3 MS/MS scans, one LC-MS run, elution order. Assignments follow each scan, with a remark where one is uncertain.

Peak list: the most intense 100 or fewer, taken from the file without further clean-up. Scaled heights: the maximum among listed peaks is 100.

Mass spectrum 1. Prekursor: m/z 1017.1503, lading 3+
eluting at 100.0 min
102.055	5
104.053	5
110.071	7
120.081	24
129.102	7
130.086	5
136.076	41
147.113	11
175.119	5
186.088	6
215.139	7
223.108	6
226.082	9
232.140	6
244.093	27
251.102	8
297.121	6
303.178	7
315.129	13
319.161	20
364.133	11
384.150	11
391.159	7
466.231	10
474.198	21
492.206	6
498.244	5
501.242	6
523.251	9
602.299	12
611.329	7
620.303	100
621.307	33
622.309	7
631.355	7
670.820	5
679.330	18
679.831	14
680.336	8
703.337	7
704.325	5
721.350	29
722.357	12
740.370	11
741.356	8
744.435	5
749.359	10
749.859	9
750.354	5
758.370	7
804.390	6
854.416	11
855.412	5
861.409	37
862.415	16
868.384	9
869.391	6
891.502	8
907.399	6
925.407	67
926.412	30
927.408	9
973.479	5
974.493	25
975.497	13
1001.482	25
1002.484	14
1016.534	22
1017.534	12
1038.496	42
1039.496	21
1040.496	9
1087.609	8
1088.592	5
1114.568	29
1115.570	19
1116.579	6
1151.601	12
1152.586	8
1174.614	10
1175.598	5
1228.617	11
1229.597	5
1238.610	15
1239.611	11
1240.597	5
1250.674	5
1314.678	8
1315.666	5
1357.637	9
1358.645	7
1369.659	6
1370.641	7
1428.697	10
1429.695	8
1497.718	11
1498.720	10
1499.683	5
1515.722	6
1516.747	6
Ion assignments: -
Proposed peptide: unknown

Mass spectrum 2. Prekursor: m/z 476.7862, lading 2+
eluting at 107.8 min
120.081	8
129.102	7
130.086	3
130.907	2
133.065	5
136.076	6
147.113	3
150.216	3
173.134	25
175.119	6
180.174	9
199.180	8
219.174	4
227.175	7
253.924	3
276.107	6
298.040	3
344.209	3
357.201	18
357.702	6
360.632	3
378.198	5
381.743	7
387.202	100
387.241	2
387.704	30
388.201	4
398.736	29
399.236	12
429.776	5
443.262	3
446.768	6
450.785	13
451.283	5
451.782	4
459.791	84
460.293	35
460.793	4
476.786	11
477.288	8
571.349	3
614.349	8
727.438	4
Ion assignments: -
Proposed peptide: unknown

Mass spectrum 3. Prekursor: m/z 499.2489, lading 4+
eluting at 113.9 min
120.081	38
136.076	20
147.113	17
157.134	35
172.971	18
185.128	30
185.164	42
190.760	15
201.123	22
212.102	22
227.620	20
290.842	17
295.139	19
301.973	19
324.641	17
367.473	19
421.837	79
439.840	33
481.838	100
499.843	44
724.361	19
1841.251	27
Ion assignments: -
Proposed peptide: none found

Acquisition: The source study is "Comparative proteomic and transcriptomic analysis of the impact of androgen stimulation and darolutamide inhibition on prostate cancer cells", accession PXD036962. The sample was obtained from Homo sapiens. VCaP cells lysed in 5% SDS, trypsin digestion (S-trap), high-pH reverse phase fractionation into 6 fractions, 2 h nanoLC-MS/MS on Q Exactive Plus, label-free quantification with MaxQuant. Sample conditions: strain: VCaP; material: prostate cancer cell line. Protein digestion was performed with trypsin. Fragmentation: HCD; instrument: Q Exactive Plus.